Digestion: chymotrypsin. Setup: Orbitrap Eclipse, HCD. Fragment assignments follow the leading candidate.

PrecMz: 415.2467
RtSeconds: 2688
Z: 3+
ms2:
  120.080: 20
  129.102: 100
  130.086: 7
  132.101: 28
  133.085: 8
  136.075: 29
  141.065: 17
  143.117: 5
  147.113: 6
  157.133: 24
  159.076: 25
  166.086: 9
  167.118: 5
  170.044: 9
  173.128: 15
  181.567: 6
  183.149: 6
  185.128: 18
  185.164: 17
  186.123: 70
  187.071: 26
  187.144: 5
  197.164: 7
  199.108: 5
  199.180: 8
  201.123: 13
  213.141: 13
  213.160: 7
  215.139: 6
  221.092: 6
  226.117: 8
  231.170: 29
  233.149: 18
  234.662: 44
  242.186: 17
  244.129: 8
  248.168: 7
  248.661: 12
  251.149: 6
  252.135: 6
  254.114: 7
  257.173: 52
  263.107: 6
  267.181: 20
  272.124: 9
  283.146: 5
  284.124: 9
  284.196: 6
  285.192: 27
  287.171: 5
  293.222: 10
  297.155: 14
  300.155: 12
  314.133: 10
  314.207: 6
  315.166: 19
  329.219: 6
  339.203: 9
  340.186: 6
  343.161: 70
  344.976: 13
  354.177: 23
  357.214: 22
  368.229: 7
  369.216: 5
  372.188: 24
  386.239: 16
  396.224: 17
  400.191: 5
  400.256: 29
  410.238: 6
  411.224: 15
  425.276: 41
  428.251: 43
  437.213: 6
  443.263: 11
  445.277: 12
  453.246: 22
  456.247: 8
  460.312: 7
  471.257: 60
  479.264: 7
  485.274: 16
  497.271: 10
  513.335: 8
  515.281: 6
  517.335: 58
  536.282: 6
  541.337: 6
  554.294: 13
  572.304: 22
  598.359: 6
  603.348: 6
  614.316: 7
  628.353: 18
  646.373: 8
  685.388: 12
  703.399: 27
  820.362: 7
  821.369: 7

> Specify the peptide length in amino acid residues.
12 amino acid residues.

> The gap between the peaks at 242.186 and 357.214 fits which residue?
The residue mass of aspartate (D) is 115.027, which matches the gap of 115.028.

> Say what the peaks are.
132.101 (y1) | 215.139 (y2-H2O) | 233.149 (y2) | 242.186 (b2) | 314.207 (y3-H2O) | 329.219 (a3) | 339.203 (b3-H2O) | 340.186 (b3-NH3) | 357.214 (b3) | 400.256 (a4) | 410.238 (b4-H2O) | 411.224 (b4-NH3) | 428.251 (b4) | 460.312 (y4) | 517.335 (y5) | 541.337 (b5) | 598.359 (b6) | 646.373 (y6) | 685.388 (y7-H2O) | 703.399 (y7)

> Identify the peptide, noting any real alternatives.
1) LKDAIGEGKVTL	99%

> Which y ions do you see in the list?
y1, y2, y4, y5, y6 and y7.

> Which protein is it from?
Myelin-oligodendrocyte glycoprotein (MOG, Q16653), residues 101 to 112.

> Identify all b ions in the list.
b2, b3, b4, b5 and b6.

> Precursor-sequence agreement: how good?
m/z calculated: 415.2467. Resulting error: -0.1 ppm.